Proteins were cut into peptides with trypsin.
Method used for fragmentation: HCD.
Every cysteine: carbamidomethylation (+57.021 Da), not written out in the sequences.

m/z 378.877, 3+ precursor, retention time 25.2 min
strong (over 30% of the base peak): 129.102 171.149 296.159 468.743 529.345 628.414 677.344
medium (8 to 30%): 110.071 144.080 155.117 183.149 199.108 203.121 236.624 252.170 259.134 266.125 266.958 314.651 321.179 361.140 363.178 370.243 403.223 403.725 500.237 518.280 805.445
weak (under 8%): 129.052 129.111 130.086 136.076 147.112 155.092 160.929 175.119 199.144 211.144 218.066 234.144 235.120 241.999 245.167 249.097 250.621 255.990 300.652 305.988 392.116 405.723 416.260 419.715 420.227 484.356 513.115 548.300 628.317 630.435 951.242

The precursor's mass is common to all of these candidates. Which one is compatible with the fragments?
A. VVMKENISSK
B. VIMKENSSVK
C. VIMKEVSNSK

A. Matching b and y ions: 10 for A, 2 for B and 3 for C.

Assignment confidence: confident
Labelled peaks:
y1-H2O	129.102
y1-NH3	130.086
y1	147.112
a2	171.149
b2	199.144
y2	234.144
y3	321.179
y7 2+	403.223
y8 2+	468.743
y9 2+	518.280
y5	548.300
y6	677.344
y7	805.445